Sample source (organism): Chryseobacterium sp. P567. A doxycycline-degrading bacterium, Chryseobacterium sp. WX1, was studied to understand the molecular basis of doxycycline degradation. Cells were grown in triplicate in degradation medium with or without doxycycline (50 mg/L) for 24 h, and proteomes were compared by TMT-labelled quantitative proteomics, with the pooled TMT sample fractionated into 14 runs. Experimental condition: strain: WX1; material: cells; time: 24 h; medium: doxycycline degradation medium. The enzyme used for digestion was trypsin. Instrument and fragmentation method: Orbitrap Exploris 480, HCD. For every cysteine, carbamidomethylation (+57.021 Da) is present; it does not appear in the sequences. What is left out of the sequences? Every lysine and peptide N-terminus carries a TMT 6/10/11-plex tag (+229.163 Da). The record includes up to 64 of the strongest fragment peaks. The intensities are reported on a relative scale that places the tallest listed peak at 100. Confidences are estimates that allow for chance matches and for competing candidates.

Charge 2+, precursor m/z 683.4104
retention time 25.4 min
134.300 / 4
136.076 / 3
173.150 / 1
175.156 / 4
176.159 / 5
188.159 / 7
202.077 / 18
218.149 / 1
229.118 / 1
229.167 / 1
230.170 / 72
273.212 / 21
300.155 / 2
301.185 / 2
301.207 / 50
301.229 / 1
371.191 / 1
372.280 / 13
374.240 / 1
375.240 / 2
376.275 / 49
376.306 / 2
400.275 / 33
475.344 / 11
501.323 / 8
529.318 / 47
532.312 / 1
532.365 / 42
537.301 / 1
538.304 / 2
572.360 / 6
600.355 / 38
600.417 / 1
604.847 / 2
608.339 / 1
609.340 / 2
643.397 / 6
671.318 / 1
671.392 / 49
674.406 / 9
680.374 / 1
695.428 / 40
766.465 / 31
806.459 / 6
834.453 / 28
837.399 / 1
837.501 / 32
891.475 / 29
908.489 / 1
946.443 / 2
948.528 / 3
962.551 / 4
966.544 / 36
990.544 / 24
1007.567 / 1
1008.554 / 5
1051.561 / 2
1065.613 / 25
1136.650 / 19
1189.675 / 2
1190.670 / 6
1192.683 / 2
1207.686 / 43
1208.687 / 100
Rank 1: AVEAAYGVK, probability 0.99
Modified residues: only the fixed ones; Mass error: -0.5 ppm; Intensity explained: 74%; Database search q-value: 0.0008; Order taken from the database: none
Fragment matches:
134.300 / 4 = unassigned
136.076 / 3 = immonium Y
173.150 / 1 = unassigned
175.156 / 4 = unassigned
176.159 / 5 = unassigned
188.159 / 7 = unassigned
202.077 / 18 = unassigned
218.149 / 1 = unassigned
229.118 / 1 = int. VE
229.167 / 1 = unassigned
230.170 / 72 = whole tag
273.212 / 21 = a1
300.155 / 2 = int. VEA
301.185 / 2 = unassigned
301.207 / 50 = b1
301.229 / 1 = unassigned
371.191 / 1 = int. VEAA
372.280 / 13 = a2
374.240 / 1 = unassigned
375.240 / 2 = unassigned
376.275 / 49 = y1
376.306 / 2 = unassigned
400.275 / 33 = b2
475.344 / 11 = y2
501.323 / 8 = a3
529.318 / 47 = b3
532.312 / 1 = unassigned
532.365 / 42 = y3
537.301 / 1 = unassigned
538.304 / 2 = unassigned
572.360 / 6 = a4
600.355 / 38 = b4
600.417 / 1 = unassigned
604.847 / 2 = unassigned
608.339 / 1 = unassigned
609.340 / 2 = unassigned
643.397 / 6 = a5
671.318 / 1 = unassigned
671.392 / 49 = b5
674.406 / 9 = p-H2O(2+)
680.374 / 1 = unassigned
695.428 / 40 = y4
766.465 / 31 = y5
806.459 / 6 = a6
834.453 / 28 = b6
837.399 / 1 = unassigned
837.501 / 32 = y6
891.475 / 29 = b7
908.489 / 1 = unassigned
946.443 / 2 = unassigned
948.528 / 3 = y7-H2O
962.551 / 4 = a8
966.544 / 36 = y7
990.544 / 24 = b8
1007.567 / 1 = unassigned
1008.554 / 5 = unassigned
1051.561 / 2 = unassigned
1065.613 / 25 = y8
1136.650 / 19 = unassigned
1189.675 / 2 = unassigned
1190.670 / 6 = unassigned
1192.683 / 2 = unassigned
1207.686 / 43 = unassigned
1208.687 / 100 = unassigned